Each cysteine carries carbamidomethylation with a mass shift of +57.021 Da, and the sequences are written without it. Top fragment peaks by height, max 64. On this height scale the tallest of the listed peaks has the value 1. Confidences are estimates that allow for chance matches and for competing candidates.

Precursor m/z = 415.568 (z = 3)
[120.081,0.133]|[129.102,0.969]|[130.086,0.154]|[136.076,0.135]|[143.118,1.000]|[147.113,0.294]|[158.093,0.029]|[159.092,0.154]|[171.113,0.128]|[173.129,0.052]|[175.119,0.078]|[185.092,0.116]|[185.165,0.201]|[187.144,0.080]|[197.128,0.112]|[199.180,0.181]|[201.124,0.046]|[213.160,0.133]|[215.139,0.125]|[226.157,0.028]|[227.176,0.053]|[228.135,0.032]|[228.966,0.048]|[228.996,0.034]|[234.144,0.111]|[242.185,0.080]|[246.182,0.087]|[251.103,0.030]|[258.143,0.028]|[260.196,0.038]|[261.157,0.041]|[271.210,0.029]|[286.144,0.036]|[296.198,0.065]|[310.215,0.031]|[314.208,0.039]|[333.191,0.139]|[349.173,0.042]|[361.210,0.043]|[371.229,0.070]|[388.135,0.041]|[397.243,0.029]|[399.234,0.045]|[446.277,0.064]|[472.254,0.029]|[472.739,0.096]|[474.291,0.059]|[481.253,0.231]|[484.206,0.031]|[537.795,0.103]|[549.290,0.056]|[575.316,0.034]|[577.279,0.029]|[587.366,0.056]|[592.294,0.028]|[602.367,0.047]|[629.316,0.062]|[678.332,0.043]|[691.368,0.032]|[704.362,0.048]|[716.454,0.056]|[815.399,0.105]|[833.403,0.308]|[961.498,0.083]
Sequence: GLIKEEELWK (very strong)
Modified residues: none | Formula: C58H93N13O17 | Share of listed intensity explained: 63% | Observed mass: 1243.682 Da | Residues whose order the peaks leave open: G1-L2
Annotated peaks: 129.10 [y1-H2O+], 130.09 [y1-NH3+], 143.12 [a2+], 147.11 [y1+], 159.09 [imm. W], 171.11 [b2+], 199.18 [internal LI-CO], 227.18 [internal LI], 242.19 [internal IK], 258.14 [internal KE], 333.19 [y2+], 371.23 [internal IKE], 388.14 [internal EEE], 446.28 [y3+], 472.74 [y7-NH3++], 481.25 [y7++], 537.80 [y8++], 575.32 [y4+], 704.36 [y5+], 815.40 [y6-H2O+], 833.40 [y6+], 961.50 [y7+]

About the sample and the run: The sample: organism: Metallosphaera javensis and Candidatus Micrarchaeota ARM-1; material: whole cells; treatment: co-culture with symbiont ARM-1. Cleaved with trypsin. Instrument: Orbitrap Exploris 480, HCD.